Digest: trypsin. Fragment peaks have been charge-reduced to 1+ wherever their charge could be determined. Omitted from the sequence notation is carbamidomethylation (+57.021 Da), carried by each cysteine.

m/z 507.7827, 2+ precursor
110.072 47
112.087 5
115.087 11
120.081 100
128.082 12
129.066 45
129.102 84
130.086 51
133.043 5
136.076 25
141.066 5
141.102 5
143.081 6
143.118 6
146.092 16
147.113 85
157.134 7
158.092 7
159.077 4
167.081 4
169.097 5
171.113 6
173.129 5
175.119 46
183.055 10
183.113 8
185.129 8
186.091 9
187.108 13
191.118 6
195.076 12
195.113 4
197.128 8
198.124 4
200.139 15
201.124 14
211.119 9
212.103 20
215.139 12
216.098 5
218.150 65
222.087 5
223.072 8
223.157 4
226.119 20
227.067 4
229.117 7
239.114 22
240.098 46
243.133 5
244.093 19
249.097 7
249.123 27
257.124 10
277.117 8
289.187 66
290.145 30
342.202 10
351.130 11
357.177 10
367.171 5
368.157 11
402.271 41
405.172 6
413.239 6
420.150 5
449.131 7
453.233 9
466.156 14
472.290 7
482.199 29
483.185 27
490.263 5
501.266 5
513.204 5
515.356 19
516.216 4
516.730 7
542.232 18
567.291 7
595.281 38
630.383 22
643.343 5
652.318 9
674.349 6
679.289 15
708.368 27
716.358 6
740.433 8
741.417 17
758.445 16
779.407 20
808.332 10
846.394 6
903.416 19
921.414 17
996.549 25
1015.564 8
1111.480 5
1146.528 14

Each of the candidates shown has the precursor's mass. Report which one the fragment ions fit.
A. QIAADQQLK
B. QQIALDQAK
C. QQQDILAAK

The answer is C. Matched b and y ions per candidate: 1 for A, 4 for B and 8 for C.

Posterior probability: 99%
Peak assignments:
* 129.10 = y1-H2O
* 130.09 = y1-NH3
* 147.11 = y1
* 200.14 = y2-H2O
* 201.12 = y2-NH3
* 218.15 = y2
* 239.11 = b2-H2O
* 240.10 = b2-NH3
* 257.12 = b2
* 289.19 = y3
* 342.20 = int. DIL
* 357.18 = int. QDI
* 367.17 = b3-H2O
* 368.16 = b3-NH3
* 402.27 = y4
* 413.24 = int. DILA
* 482.20 = b4-H2O
* 483.19 = b4-NH3
* 515.36 = y5
* 595.28 = b5-H2O
* 630.38 = y6
* 708.37 = b6-H2O
* 740.43 = y7-H2O
* 741.42 = y7-NH3
* 758.45 = y7
* 779.41 = b7-H2O